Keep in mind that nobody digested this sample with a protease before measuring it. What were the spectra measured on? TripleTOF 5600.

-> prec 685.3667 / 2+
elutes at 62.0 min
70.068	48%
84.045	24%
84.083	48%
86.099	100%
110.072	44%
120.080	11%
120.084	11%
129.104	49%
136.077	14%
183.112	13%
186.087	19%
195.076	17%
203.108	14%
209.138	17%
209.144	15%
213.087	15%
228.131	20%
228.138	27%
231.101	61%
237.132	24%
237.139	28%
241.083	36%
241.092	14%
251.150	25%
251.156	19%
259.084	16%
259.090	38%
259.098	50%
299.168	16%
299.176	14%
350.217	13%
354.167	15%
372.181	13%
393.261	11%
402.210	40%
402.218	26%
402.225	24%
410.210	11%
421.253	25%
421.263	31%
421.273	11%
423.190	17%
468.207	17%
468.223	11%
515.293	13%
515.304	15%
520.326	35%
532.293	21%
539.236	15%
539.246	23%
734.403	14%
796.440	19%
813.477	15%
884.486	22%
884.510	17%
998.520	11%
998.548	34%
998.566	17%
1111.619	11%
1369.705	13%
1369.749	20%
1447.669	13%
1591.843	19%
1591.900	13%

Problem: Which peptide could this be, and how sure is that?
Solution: EELNAQGLLHVF (near certain)

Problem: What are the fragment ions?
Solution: 86.10 L/I immonium, 231.10 a2, 110.07 H immonium, 402.21 y3, 259.09 b2, 241.08 b2-H2O, 998.55 y9, 421.25 internal GLLH, 84.05 E-H2O immonium, 539.25 b5-H2O, 796.44 y7-NH3, 884.51 y8, 468.21 b4-H2O, 813.48 y7, 354.17 b3-H2O, 515.29 y4, 372.18 b3, 350.22 internal LHV, 1369.71 precursor, 120.08 F immonium, 1111.62 y10

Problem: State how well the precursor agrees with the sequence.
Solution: Expected m/z 685.3592; deviation +11.0 ppm.

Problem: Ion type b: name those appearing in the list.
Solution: b2 and b3.

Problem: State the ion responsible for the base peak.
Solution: The peak at m/z 86.099 is assigned to L/I immonium, which represents the immonium ion of leucine or isoleucine.

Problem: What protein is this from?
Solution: Eukaryotic translation initiation factor 4 gamma 3 (EIF4G3, O43432), residues 1247 to 1258.